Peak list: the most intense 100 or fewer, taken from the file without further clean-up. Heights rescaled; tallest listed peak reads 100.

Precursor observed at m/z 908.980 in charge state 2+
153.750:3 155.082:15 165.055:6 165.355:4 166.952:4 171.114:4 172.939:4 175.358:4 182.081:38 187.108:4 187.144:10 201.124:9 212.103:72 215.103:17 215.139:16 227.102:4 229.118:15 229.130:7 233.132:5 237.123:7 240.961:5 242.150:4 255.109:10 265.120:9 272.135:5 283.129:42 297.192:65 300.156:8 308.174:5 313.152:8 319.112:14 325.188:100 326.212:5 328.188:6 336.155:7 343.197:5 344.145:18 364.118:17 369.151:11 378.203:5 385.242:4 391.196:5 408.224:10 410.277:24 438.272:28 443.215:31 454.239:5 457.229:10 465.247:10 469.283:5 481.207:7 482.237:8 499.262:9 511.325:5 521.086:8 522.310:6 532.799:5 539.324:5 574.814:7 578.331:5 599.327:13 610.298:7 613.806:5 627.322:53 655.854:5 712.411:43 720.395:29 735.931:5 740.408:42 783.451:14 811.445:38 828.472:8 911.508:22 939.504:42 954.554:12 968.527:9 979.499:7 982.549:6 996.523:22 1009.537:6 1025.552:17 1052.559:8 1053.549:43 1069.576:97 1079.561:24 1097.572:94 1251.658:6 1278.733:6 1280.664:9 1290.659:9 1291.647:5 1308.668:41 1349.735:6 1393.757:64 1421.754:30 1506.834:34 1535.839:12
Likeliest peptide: DRNLQIAQGTPGGLITY - confident
Chemical formula: C79H129N23O26
Calculated monoisotopic mass: 1815.9479 Da
Explained intensity: 63%
Bond coverage: 13 of 16
Protein: Aspartic protease 1 (asp-1, G5EEI4)
Location: 216-232
Taxon: Caenorhabditis elegans
Labelled peaks:
y1: 182.081
internal-PGG: 212.103
b2-NH3: 255.109
y2-H2O: 265.120
b2: 272.135
y2: 283.129
internal-GTPG: 313.152
internal-PGGL: 325.188
b3-NH3: 369.151
y3-H2O: 378.203
internal-PGGLI: 438.272
b4-NH3: 482.237
b4: 499.262
internal-PGGLIT: 539.324
a5: 599.327
b5-NH3: 610.298
b5: 627.322
a6: 712.411
y7: 720.395
b6: 740.408
a7: 783.451
b7: 811.445
a8: 911.508
b8: 939.504
a9: 968.527
b9-NH3: 979.499
b9: 996.523
a10: 1069.576
b10-H2O: 1079.561
b10: 1097.572
b12: 1251.658
b13-H2O: 1290.659
b13-NH3: 1291.647
b13: 1308.668
a14: 1393.757
b14: 1421.754

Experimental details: This sample is of Caenorhabditis elegans origin. The protein sample was treated with chymotrypsin for digestion.